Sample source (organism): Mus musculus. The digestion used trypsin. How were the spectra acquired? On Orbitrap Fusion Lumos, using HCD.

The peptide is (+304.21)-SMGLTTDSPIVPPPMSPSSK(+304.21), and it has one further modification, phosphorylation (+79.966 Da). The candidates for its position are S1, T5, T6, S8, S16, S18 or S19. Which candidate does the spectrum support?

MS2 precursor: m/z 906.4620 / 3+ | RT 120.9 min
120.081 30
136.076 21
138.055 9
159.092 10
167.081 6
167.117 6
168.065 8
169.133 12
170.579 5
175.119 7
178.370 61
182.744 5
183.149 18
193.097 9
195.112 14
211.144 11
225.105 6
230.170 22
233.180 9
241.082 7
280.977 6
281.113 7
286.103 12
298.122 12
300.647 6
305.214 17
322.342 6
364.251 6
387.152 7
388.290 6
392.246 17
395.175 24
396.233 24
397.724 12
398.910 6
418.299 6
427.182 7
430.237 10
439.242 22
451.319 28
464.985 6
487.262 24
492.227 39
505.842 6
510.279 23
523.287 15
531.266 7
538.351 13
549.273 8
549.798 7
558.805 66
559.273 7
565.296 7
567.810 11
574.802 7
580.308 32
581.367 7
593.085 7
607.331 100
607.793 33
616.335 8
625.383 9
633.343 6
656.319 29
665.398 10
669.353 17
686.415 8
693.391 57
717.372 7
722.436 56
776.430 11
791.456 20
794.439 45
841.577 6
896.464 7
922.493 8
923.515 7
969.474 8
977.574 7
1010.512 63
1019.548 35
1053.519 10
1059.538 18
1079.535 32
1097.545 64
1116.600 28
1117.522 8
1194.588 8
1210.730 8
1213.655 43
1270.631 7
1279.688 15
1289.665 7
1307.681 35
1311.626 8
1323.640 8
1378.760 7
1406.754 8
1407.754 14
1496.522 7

There is a fit between y3 at 625.383 and y4 at 722.436 and S16, and none between y3 at 625.383 and y4 at 722.436 and S18. Looking at y2 at 538.351, y3 at 625.383 and y4 at 722.436, the match is with S16, not with S19. Take y8 2+ at 607.793, b8 at 1097.545 and b10 at 1307.681: this evidence fits S16 and not S8. The answer is S16, corresponding to (+304.21)-SMGLTTDSPIVPPPMS(+79.97)PSSK(+304.21).

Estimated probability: 99%
Ion assignments:
* 607.33 = y9-H3PO4 2+
* 558.81 = y8-H3PO4 2+
* 1097.55 = b8
* 1010.51 = b7
* 693.39 = b4
* 722.44 = y4
* 794.44 = b5
* 1213.66 = y9-H3PO4
* 1307.68 = b10
* 1019.55 = y7-H3PO4
* 607.79 = y8 2+
* 580.31 = b3
* 1079.54 = b8-H2O
* 656.32 = y9 2+
* 1116.60 = y8-H3PO4
* 451.32 = y1
* 396.23 = y5-H3PO4 2+
* 510.28 = y7-H3PO4 2+
* 791.46 = y5-H3PO4
* 183.15 = int PI-CO
* 305.21 = tag ion
* 392.25 = b1
* 523.29 = b2
* 1279.69 = a10
* 195.11 = int PP
* 1407.75 = b11 M+1
* 538.35 = y2
* 211.14 = int PI
* 776.43 = b5-H2O
* 665.40 = a4
* 625.38 = y3
* 1117.52 = y7
* 922.49 = y6-H3PO4
* 1406.75 = b11
* 1311.63 = y9
* 1194.59 = b9
* 1378.76 = a11
* 1289.67 = b10-H2O
* 167.12 = int PP-CO
* 364.25 = a1